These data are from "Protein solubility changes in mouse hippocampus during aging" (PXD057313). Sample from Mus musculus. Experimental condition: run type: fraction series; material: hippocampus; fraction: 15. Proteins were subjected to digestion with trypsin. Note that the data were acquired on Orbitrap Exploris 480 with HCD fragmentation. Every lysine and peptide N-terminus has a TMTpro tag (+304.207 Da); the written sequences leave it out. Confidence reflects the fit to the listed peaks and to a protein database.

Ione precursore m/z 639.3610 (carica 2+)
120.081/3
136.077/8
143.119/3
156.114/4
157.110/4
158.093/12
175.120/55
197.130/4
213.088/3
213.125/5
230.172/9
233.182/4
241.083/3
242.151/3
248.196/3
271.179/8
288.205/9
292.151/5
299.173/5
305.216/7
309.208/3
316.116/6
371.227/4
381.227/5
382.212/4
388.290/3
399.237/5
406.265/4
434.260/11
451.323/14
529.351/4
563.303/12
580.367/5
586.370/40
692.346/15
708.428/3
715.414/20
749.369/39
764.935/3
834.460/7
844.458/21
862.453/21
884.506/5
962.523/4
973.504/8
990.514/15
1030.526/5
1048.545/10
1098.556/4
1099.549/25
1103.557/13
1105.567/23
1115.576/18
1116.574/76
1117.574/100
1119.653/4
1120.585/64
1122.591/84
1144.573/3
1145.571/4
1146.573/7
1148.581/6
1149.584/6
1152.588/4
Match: EEEGLQLR
Posterior probability: 50%
Lower-ranked matches: EEEGIQLR (50%)
Mass alone cannot separate the I and L versions.
Precursor neutral mass: 1276.707 Da
Peaks accounted for for the leading candidate:
175.120	y1+
586.370	y5+
749.369	b4+
844.458	y7+
862.453	b5+
715.414	y6+
990.514	b6+
692.346	b3+
158.093	y1-NH3+
563.303	b2+
434.260	b1+
288.205	y2+
271.179	y2-NH3+
305.216	tag ion
834.460	a5+
316.116	int. EEG
399.237	y3-NH3+
299.173	int. GLQ
406.265	a1+
529.351	y4+
962.523	a6+
157.110	y1-H2O+